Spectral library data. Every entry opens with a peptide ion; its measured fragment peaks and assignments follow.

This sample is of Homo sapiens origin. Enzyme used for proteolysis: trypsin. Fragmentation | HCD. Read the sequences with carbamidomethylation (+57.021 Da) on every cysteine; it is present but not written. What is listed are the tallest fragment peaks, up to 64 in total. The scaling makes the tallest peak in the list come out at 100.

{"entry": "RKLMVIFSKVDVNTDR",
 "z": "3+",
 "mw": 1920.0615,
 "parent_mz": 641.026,
 "mzs": [120.081,129.102,136.076,173.092,175.119,198.123,201.086,216.134,276.703,300.704,314.702,357.246,363.202,371.243,374.237,388.235,391.191,430.780,454.288,454.788,473.750,505.237,517.267,529.326,543.334,543.836,552.340,587.874,590.799,592.870,600.400,601.875,604.303,628.396,631.353,635.020,635.355,647.340,659.387,709.422,713.483,719.329,741.479,753.487,754.501,775.464,810.511,818.397,828.512,860.550,862.506,873.975,888.546,907.574,908.574,946.492,957.569,965.592,975.579,992.605,1016.508,1033.525,1103.673,1180.589],
 "intensities": [15,52,3,3,27,5,4,29,5,11,3,23,6,4,5,5,4,7,4,5,11,15,9,5,5,5,22,4,8,12,8,28,46,22,3,11,19,3,12,4,11,92,31,7,6,11,4,100,3,12,4,6,33,6,8,21,11,5,25,5,3,26,5,17],
 "annotation": ["immonium F","","","","y1","SK-H2O internal","","SK internal","","","b5(2+)","","FSK internal","b6(2+)","","","y3","","","","y8(2+)","y4","y9(2+)","b4","b9-H2O(2+)","b9-H2O(2+)+i","b9(2+)","","y10(2+)","b10-H2O(2+)","a5","b10(2+)","y5","b5","","parent-H2O(3+)","parent-NH3(3+)","y11(2+)","b11(2+)","","a6","y6","b6","","","","","y7","","a7","","b15(2+)","b7","","","y8","b8-H2O","","b8","","","y9","b9","y10"]}
Estimated confidence: near certain, 99%